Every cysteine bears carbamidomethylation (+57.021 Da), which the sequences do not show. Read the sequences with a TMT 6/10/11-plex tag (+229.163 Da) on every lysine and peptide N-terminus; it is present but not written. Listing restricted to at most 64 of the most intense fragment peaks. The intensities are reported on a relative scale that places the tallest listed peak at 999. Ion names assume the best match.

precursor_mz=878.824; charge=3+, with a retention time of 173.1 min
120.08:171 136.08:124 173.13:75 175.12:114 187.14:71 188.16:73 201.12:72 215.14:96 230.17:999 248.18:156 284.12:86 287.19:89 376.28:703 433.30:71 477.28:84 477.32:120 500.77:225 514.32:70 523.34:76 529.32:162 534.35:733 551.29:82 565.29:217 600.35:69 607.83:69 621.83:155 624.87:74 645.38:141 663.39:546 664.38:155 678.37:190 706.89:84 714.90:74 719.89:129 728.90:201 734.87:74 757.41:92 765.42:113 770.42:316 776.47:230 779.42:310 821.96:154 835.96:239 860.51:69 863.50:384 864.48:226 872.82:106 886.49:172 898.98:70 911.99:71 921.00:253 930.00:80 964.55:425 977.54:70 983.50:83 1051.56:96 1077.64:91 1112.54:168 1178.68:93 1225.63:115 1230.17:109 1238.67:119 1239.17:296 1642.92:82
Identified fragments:
376.28: y1 +K
477.32: y2 +T
534.35: y3 +G
663.39: y4 +E
776.47: y5 +L
863.50: y6 +S
964.55: y7 +T
1077.64: y8 +L
1178.68: y9 +T
287.19: b1 +G
529.32: b3 +LE
600.35: b4 +A
500.77: b7(2+) +ERD
565.29: b8(2+) +E
621.83: b9(2+) +L
678.37: b10(2+) +L
728.90: b11(2+) +T
779.42: b12(2+) +T
835.96: b13(2+) +L
886.49: b14(2+) +T
930.00: b15(2+) +S
645.38: y4-H2O
983.50: b7-NH3
1112.54: b8-NH3
1225.63: b9-NH3
719.89: b11-H2O(2+)
770.42: b12-H2O(2+)
921.00: b15-H2O(2+)
977.54: b16-H2O(2+)
872.82: parent-H2O(3+)
173.13: int. SL-CO
187.14: int. LT-CO
201.12: int. SL
215.14: int. LT
230.17: tag ion
Potential peptides:
#1 GLEAERDELLTTLTSLEGTK, probability 99%
Modifications: only the fixed ones; Molecular formula: C108[13C]8H198N26[15N]2O40; Calculated mass: 2633.4529 Da; Intensity explained: 72%; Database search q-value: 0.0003; Protein match: Caspase recruitment domain-containing protein 10 (CARD10, Q9BWT7); Protein positions: 425-444

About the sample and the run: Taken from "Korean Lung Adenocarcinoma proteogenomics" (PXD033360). Material from Homo sapiens was analysed. Protease: trypsin. Instrument: Q Exactive; fragmentation: HCD.